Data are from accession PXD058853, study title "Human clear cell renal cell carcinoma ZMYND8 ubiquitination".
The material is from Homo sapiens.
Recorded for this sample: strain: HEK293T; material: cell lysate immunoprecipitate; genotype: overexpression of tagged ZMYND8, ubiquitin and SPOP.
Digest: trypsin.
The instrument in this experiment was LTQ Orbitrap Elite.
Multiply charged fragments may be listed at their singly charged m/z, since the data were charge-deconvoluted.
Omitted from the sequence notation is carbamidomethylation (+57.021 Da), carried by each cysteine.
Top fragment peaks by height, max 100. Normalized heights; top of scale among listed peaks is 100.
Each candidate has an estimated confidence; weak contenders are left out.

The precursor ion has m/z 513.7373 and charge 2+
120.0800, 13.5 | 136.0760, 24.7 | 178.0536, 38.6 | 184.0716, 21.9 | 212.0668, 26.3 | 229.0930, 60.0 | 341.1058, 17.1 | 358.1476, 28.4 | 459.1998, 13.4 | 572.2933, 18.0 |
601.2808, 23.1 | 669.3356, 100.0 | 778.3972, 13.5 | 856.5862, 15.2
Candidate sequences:
1) NNEPLTHAM: firm, 99%
PTMs: none
Calculated monoisotopic mass: 1025.4600 Da
Mass error: +0.0 ppm
Cleavages seen: 5 of 8
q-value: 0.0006
Protein match: ATP-dependent RNA helicase DHX30 (DHX30, Q7L2E3)
Residues: 321-329
Organism: Homo sapiens
Residues the ladder does not order: H7-M9
Annotation: {"y_6": 669.34, "b_2": 229.09, "y_3": 358.15, "b_2-NH3": 212.07, "y_5": 572.29, "b_3-NH3": 341.11, "y_4": 459.20}